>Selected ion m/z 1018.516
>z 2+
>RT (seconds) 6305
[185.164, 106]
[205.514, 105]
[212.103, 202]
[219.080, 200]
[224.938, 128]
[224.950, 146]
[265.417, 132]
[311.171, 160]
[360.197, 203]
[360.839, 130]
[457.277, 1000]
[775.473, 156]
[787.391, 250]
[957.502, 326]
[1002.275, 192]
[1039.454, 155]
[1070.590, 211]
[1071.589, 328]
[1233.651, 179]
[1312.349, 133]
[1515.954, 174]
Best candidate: LVM(+15.99)AGSNNYLGLTNDPNVK, 0.90
Mods: oxidation on M3
Elemental formula: C87H142N24O30S
Calculated monoisotopic mass: 2035.0044 Da
Backbone bonds with an ion: 6 of 18
From protein: 8-amino-7-oxononanoate synthase (bioF-1, Q8KB43)
Organism: Chlorobaculum tepidum
Order not shown by the fragments: L1-M3, A4-N8, G11-L12, T13-D15, P16-K19
Peak labels: {"a2": 185.164, "int PN": 212.103, "int M(+15.99)A": 219.080, "int PNV": 311.171, "b3": 360.197, "y4": 457.277, "y7": 787.391, "y9": 957.502, "y10": 1070.590, "y11": 1233.651}

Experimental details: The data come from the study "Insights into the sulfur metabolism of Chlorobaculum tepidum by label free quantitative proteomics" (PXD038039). Organism: Chlorobaculum tepidum TLS. Conditions of this sample: material: whole cell lysate; time: 40 hours post incubation. The protease here was trypsin. The experiment used HCD for fragmentation.